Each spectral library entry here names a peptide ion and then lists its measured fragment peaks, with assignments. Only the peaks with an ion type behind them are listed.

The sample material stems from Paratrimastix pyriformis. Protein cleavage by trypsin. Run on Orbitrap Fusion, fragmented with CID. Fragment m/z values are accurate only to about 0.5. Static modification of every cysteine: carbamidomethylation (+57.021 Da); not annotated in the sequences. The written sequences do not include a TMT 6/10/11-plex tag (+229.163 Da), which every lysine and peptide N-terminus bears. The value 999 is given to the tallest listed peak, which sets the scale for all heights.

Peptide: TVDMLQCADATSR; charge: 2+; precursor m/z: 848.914
303.35  64 <a1>
331.31  126 <b1>
402.37  48 <a2>
416.15  58 <y4-H2O>
430.29  127 <b2>
434.23  630 <y4>
545.29  999 <b3>
546.31  394 <b3 M+1>
549.21  42 <y5>
620.20  44 <y6>
676.31  185 <b4>
677.36  78 <b4 M+1>
780.29  116 <y7>
789.40  172 <b5>
840.18  408 <p-H2O++>
891.33  75 <y8-NH3>
908.33  83 <y8>
917.45  156 <b6>
1021.50  79 <y9>
1077.56  41 <b7>
1152.61  523 <y10>
1263.75  317 <b9>
1267.67  81 <y11>
1366.63  59 <y12>
P(correct): 99%

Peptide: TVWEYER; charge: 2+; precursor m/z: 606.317
175.19  96 <y1>
287.22  97 <y2-NH3>
303.27  48 <a1>
331.31  175 <b1>
402.38  51 <a2>
430.30  217 <b2>
467.30  682 <y3>
588.36  84 <a3>
597.36  592 <p-H2O++>
616.44  158 <b3>
717.44  126 <a4>
745.38  999 <b4>
782.36  238 <y5>
881.44  236 <y6>
908.51  289 <b5>
1009.58  74 <a6>
1037.60  662 <b6>
P(correct): 99%